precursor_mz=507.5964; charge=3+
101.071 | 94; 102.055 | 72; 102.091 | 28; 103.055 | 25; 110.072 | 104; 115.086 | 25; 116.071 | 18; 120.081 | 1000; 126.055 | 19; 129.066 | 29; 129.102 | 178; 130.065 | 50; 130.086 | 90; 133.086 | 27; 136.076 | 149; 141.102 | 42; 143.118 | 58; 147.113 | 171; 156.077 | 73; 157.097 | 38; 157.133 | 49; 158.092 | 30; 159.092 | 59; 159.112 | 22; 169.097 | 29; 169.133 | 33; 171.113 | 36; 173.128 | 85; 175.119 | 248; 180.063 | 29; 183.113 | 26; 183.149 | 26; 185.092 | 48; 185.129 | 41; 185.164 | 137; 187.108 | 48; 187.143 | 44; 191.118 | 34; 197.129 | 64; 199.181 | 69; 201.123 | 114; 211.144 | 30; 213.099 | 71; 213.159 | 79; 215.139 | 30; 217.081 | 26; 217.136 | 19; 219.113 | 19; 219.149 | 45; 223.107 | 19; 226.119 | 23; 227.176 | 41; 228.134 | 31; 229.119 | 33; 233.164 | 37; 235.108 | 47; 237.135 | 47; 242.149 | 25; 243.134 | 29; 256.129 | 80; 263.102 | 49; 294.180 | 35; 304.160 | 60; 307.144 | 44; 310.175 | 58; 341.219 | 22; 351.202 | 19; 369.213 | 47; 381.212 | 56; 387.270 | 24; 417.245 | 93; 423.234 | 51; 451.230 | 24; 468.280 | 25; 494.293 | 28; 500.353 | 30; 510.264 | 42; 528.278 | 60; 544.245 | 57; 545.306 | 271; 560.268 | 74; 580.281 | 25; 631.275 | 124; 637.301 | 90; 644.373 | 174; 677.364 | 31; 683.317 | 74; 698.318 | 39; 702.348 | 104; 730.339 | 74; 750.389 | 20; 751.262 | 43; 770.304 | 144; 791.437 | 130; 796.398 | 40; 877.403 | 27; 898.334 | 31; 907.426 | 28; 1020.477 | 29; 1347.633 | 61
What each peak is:
175.119: y1
304.160: y2
417.245: y3
545.306: y4
644.373: y5
791.437: y6
185.092: b2
256.129: b3
369.213: b4
631.275: b6
730.339: b7
877.403: b8
158.092: y1-NH3
528.278: y4-NH3
351.202: b4-H2O
157.097: a2
228.134: a3
341.219: a4
702.348: a7
544.245: internal-PALM[Oxidation]D
101.071: imm(Q)
102.055: imm(E)
120.081: imm(F)
Best match: SPALM[Oxidation]DVFVQLER (almost certain)
Matched intensity: 43%
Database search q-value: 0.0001
Protein's organism: Danio rerio

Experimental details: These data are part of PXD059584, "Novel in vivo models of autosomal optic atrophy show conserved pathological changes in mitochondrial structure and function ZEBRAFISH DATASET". Organism(s): Danio rerio. Sample conditions: material: larval heads. Proteins were digested with trypsin. MS/MS acquired on Q Exactive. Fragments with a clear isotope pattern were recalculated as singly charged ions.